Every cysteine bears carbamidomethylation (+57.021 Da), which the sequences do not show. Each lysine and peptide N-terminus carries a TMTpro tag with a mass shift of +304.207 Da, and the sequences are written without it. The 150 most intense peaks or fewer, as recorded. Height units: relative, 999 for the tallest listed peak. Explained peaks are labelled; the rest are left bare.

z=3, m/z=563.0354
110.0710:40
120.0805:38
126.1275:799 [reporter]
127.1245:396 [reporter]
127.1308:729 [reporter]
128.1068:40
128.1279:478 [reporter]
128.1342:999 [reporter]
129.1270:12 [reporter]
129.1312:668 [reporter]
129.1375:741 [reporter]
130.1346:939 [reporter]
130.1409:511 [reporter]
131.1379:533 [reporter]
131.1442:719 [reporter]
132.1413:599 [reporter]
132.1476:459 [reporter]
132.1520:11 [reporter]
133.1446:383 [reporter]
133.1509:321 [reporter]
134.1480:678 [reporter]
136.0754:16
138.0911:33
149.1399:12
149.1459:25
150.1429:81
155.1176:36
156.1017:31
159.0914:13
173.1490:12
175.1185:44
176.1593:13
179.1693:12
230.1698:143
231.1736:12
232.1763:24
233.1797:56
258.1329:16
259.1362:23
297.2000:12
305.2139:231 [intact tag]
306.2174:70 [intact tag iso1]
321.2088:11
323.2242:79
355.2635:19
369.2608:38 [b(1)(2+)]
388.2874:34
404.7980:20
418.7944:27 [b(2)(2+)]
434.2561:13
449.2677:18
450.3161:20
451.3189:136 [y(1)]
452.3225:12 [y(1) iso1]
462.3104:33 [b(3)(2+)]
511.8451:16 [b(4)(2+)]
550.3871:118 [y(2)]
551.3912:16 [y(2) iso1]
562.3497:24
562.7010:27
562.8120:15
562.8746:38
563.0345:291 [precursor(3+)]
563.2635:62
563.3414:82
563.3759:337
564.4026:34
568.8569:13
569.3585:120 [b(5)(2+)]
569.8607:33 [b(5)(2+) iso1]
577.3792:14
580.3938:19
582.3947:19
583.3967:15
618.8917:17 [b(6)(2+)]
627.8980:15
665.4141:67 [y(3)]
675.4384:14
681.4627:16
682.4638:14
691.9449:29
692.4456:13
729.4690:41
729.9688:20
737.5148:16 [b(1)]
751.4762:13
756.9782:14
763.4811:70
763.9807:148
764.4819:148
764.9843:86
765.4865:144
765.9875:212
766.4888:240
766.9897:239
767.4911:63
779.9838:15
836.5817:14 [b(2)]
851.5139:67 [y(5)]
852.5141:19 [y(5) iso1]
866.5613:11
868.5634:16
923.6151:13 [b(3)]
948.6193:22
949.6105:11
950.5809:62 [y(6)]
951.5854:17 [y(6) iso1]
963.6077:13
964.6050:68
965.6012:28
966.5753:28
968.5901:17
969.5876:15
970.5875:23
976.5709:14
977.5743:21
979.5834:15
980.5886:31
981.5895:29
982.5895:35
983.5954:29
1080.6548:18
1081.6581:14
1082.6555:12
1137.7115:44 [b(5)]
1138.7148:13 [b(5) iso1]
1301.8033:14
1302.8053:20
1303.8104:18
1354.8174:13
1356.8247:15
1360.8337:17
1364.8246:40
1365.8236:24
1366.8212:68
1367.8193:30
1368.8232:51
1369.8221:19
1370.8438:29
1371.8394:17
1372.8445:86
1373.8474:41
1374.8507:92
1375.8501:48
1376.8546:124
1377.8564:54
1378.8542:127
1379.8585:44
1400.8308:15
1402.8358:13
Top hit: KVSVN(+0.98)VK (prob. 0.99)
Modifications: deamidation on N5 | Molecular formula: C58[13C]21H138N12[15N]6O20 | Share of listed intensity explained: 71% | Bond coverage: 6 of 6 | From protein: Caveolae-associated protein 1 (CAVIN1, Q6NZI2) | Species: Homo sapiens | Residues the ladder does not order: none

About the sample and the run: The sample derives from Homo sapiens. Proteolytic enzyme: trypsin. Tandem mass spectra were obtained on Orbitrap Exploris 480 by means of HCD fragmentation.